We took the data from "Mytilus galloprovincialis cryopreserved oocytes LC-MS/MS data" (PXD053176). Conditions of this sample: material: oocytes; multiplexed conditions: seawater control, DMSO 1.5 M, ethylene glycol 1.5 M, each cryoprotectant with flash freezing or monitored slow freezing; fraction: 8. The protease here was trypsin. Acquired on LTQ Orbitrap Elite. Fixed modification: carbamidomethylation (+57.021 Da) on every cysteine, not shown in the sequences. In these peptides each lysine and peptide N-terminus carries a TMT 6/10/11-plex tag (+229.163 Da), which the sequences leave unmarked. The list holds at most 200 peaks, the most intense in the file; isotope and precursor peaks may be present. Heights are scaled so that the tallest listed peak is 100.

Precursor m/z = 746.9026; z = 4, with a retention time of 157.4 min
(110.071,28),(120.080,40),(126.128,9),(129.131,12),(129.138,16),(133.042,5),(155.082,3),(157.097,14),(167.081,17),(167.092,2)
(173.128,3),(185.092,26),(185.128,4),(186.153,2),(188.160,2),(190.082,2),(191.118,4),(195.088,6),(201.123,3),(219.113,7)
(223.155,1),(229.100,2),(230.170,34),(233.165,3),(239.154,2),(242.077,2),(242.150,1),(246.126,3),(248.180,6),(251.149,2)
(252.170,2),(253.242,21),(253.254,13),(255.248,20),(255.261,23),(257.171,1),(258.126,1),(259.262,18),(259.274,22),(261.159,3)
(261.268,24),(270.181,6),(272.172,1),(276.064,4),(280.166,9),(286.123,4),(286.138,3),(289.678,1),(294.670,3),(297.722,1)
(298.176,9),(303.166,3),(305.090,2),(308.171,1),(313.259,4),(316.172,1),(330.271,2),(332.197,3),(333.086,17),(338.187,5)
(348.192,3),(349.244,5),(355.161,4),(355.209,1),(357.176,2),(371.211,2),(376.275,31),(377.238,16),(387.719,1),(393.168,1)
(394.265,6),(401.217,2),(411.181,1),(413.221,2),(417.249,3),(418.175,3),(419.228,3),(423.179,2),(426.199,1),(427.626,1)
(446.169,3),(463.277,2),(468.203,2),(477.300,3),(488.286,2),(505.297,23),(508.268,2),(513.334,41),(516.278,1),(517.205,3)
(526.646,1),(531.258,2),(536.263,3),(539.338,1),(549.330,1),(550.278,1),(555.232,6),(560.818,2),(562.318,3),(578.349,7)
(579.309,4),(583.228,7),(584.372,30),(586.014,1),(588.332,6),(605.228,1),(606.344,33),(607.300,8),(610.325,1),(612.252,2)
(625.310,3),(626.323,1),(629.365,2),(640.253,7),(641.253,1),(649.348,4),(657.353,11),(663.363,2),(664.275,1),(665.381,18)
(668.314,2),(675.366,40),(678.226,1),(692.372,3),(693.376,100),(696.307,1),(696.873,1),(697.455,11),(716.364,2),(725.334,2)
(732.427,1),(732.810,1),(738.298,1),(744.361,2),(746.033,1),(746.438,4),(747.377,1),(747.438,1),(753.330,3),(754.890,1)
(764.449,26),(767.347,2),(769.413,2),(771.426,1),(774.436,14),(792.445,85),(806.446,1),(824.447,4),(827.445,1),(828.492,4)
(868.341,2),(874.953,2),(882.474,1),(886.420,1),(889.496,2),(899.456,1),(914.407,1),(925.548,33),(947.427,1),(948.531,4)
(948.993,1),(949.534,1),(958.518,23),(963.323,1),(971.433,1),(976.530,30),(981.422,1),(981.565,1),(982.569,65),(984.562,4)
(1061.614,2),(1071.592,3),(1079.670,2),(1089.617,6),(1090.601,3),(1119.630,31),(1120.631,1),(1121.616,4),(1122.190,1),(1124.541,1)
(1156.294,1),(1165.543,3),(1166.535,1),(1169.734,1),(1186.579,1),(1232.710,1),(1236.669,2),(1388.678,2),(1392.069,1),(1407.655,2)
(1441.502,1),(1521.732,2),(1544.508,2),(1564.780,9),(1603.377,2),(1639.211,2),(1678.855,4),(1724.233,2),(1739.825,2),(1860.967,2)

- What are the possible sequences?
  FQTSVPSIFAIGDCIHGPMLAHK [0.99]

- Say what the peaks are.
  110.071 = imm(H) | 120.080 = imm(F) | 126.128 = reporter ion | 129.131 = reporter ion | 129.138 = reporter ion | 133.042 = imm(C(cam)) | 155.082 = internal GP | 157.097 = internal PS-CO | 167.081 = internal PS-H2O | 167.092 = internal HG-CO | 173.128 = internal SI-CO | 185.092 = internal PS | 185.128 = internal AI | 191.118 = internal FA-CO | 195.088 = internal HG | 201.123 = internal SI | 219.113 = internal FA | 223.155 = internal IH-CO | 229.100 = internal PM | 230.170 = tag ion | 233.165 = internal IF-CO | 242.150 = internal AIG | 251.149 = internal IH | 257.171 = y2 2+ | 261.159 = internal IF | 276.064 = internal DC | 280.166 = internal PSI-H2O | 286.123 = internal GPM | 286.138 = internal IGD | 298.176 = internal PSI | 308.171 = internal IHG | 332.197 = internal IFA | 333.086 = internal GDC | 348.192 = internal SIF | 349.244 = a1 | 357.176 = internal AIGD | 376.275 = y1 | 377.238 = b1 | 411.181 = internal CIH | 413.221 = internal PMLA | 419.228 = internal SIFA | 423.179 = internal HGPM | 446.169 = internal IGDC | 463.277 = y6 2+ | 468.203 = internal CIHG | 477.300 = a2 | 505.297 = b2 | 513.334 = y2 | 516.278 = internal PSIFA | 550.278 = internal PMLAH | 578.349 = a3 | 584.372 = y3 | 588.332 = b3-H2O | 606.344 = b3 | 629.365 = internal PSIFAI | 665.381 = a4 | 675.366 = b4-H2O | 693.376 = b4 | 696.873 = y10 2+ | 697.455 = y4 | 764.449 = a5 | 774.436 = b5-H2O | 792.445 = b5 | 827.445 = y21 3+ | 828.492 = y5 | 874.953 = y14 2+ | 889.496 = b6 | 925.548 = y6 | 948.531 = a7 | 949.534 = a7 isotope | 958.518 = b7-H2O | 976.530 = b7 | 982.569 = y7 | 1061.614 = a8 | 1089.617 = b8 | 1119.630 = y8 | 1120.631 = y8 isotope | 1232.710 = y9 | 1564.780 = y12